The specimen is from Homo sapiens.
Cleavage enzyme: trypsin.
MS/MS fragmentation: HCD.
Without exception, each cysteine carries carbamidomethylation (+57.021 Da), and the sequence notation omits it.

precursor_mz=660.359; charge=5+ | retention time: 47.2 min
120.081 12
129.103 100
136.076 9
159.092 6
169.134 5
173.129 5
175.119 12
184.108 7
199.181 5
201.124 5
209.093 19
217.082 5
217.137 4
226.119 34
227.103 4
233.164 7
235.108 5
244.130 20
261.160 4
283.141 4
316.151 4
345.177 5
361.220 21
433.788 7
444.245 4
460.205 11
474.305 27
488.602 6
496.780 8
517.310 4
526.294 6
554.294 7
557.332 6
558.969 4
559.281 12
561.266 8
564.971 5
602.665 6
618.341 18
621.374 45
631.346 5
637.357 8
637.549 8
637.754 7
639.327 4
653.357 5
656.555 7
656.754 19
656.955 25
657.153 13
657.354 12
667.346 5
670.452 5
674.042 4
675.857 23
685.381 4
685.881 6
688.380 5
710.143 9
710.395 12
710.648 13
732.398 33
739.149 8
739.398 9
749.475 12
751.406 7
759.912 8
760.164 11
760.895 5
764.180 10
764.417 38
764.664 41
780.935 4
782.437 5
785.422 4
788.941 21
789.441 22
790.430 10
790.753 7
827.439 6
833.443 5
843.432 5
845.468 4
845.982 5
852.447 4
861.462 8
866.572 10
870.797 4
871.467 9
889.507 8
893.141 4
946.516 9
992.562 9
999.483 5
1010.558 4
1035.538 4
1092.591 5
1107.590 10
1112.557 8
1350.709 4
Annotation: Imm-F (120.081), Imm-Y (136.076), Imm-W (159.092), internal SL-CO (173.129), y1 (175.119), internal SL (201.124), internal TD (217.082), b2-H2O (226.119), b2-NH3 (227.103), internal FL-CO (233.164), b2 (244.130), internal FL (261.160), internal TDV (316.151), b3 (345.177), y3 (361.220), internal KTDV (444.245), b4 (460.205), y4 (474.305), y12³⁺ (488.602), y8²⁺ (496.780), y13³⁺ (526.294), y9²⁺ (554.294), b5 (559.281), y10²⁺ (618.341), y5 (621.374), y16³⁺ (631.346), b10²⁺ (639.327), prec-H2O⁵⁺ (656.555), prec-NH3⁵⁺ (656.754), prec-NH3⁵⁺ iso1 (656.955), prec-NH3⁵⁺ iso2 (657.153), prec-NH3⁵⁺ iso3 (657.354), y11-NH3²⁺ (667.346), y17³⁺ (674.042), y11²⁺ (675.857), y12²⁺ (732.398), y6 (749.475), b12²⁺ (760.895), b7-H2O (782.437), y13²⁺ (788.941), y13²⁺ iso1 (789.441), y19³⁺ (790.430), b14-NH3²⁺ (852.447), y21³⁺ (870.797), y16²⁺ (946.516), y8 (992.562), y17²⁺ (1010.558), y9 (1107.590), y11 (1350.709)
Candidates, best first:
1. DKTDVKIQWYKDSLLLDKDNEKFLSVR with an M+1 precursor | high, 90%
Monoisotopic mass: 3295.7452 Da
Share of listed intensity explained: 53%
Bonds covered: 20 of 26
Organism: Homo sapiens
Measured neutral mass: 3296.759 Da (M+1 peak)
Residues the ladder does not order: D1-K2, I7-Q8, W9-Y10, S13-L14, N20-E21, S25-V26